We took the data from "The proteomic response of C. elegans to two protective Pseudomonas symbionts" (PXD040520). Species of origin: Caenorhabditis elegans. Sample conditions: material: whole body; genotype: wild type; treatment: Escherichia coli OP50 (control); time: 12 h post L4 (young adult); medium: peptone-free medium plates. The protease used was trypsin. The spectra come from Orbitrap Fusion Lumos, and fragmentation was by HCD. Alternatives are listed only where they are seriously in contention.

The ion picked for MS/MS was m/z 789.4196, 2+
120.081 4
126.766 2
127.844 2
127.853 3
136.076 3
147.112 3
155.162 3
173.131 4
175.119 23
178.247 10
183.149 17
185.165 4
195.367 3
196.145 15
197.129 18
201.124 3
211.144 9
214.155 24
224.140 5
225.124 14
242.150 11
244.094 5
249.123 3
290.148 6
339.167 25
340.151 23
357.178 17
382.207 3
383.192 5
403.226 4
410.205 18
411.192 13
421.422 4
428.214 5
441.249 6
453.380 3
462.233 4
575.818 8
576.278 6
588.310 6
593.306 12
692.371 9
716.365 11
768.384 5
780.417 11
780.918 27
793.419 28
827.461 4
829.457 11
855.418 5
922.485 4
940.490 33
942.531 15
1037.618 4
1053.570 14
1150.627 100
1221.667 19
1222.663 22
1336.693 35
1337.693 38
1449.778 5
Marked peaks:
  175.119 y1 +R
  290.148 y2 +D
  403.226 y3 +L
  593.306 y4 +W(kyn)
  692.371 y5 +V
  793.419 y6 +T
  940.490 y7 +F
  1053.570 y8 +L
  1150.627 y9 +P
  575.818 y9++
  1221.667 y10 +A
  1336.693 y11 +D
  1449.778 y12 +L
  242.150 b2 +QL
  357.178 b3 +D
  428.214 b4 +A
  576.278 y4-NH3
  922.485 y7-H2O
  462.233 y7-NH3++
  224.140 b2-H2O
  225.124 b2-NH3
  339.167 b3-H2O
  340.151 b3-NH3
  410.205 b4-H2O
  411.192 b4-NH3
  214.155 a2
  780.417 parent-H2O++
  183.149 internal PL-CO
  201.124 internal TV
  211.144 internal PL
  249.123 internal FT
  120.081 immonium F
  1222.663 y10 isotope
  1337.693 y11 isotope
Peptide candidates:
1) QLDAPLFTVW(kyn)LDR (prob. 0.90)
Modifications: oxidation to kynurenine on W10 | Formula: C73H112N18O21 | Error: -0.2 ppm | Cleavages seen: 12 of 12 | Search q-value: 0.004 | Source protein: Aspartic protease 1 (asp-1, G5EEI4) | Residues: 205-217 | Organism: Caenorhabditis elegans | Precursor neutral mass: 1576.825 Da | Order not fixed by the main ion series: none